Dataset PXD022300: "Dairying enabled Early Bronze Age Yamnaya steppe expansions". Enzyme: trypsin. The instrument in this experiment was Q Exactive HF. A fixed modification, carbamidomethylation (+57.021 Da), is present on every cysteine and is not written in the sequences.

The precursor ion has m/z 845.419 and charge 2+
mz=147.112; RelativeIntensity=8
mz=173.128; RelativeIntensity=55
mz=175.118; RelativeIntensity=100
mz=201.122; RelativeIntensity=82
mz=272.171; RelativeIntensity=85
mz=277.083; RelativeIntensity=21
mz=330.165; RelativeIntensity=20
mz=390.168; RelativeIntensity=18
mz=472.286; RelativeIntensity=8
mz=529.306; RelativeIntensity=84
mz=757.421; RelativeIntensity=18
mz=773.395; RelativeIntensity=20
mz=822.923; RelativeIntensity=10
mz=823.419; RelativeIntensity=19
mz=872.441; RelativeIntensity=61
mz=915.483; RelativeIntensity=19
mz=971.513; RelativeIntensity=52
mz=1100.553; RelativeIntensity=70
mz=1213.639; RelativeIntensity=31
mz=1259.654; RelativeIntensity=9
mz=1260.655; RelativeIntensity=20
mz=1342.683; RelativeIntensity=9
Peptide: TVM[+15.9949]ELEVDEVGPSLR
Reliability: 99%
Next best: none in contention
PTMs: oxidation on M3
Share of listed intensity explained: 74%
Cleavages seen: 10 of 14
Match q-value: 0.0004
Neutral mass: 1688.823 Da
Assigned peaks: a2 at 173.128; y1 at 175.118; b2 at 201.122; int M[+15.9949]E at 277.083; int M[+15.9949]EL at 390.168; y4 at 472.286; y5 at 529.306; y7 at 757.421; y8 at 872.441; y9 at 971.513; y10 at 1100.553; y11 at 1213.639; y12 at 1342.683